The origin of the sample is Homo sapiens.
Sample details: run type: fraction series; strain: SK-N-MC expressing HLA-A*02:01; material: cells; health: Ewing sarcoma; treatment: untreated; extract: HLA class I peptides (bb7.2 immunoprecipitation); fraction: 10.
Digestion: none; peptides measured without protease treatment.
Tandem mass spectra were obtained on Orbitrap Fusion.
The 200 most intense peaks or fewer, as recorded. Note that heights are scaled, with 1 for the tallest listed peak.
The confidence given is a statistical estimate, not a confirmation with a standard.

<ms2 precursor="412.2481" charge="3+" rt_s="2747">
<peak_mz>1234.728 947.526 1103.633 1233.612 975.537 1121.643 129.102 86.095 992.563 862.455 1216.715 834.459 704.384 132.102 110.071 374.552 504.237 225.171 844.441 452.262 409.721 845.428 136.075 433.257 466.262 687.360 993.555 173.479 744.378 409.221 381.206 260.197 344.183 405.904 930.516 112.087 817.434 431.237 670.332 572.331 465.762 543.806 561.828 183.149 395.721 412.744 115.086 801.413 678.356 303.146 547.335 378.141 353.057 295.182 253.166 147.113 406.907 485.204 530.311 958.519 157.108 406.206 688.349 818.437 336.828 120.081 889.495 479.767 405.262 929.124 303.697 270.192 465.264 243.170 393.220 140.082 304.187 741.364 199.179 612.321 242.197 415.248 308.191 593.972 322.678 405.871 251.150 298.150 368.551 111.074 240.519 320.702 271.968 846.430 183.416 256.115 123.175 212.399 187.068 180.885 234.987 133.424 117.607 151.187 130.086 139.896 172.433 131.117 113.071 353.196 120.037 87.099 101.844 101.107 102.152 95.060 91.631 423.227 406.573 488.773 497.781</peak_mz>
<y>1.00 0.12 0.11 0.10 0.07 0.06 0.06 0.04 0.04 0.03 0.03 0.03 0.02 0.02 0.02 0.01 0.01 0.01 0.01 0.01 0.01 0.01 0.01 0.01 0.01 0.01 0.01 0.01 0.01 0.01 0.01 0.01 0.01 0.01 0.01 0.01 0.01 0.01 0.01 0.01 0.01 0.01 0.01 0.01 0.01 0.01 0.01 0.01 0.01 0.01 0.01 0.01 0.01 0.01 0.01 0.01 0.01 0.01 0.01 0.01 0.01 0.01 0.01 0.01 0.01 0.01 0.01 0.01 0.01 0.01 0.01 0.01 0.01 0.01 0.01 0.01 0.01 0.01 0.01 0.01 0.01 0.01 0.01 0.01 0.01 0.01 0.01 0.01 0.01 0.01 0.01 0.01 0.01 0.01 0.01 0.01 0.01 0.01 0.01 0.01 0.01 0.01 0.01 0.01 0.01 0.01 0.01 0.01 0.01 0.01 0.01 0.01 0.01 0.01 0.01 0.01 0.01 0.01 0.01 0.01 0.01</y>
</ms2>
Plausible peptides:
1. RLYRDGTLKL - fairly confident, 90%
Chemical formula: C55H95N17O15 | Precursor mass error: +2.5 ppm | Protein match: Protein angel homolog 1 (ANGEL1, Q9UNK9)
Identified fragments: precursor at 1234.728, y8-H2O at 947.526, b9 at 1103.633, b8 at 975.537, Imm-L/I at 86.095, b7 at 862.455, a7 at 834.459, b5 at 704.384, y1 at 132.102, b7-H2O at 844.441, b7-NH3 at 845.428, Imm-Y at 136.075, b3 at 433.257, b5-NH3 at 687.360, b6-NH3 at 744.378, b6 2+ at 381.206, y2 at 260.197, b5-NH3 2+ at 344.183, Imm-R-NH3 at 112.087, b4-NH3 at 572.331, b9-NH3 2+ at 543.806, b4 2+ at 295.182, b2-NH3 at 253.166, b8-NH3 at 958.519, a3 at 405.262, b2 at 270.192, y2-NH3 at 243.170, a2 at 242.197, b3-H2O at 415.248, b7-NH3 isotope at 846.430, Imm-L/I isotope at 87.099, Imm-K at 101.107, precursor-NH3 3+ at 406.573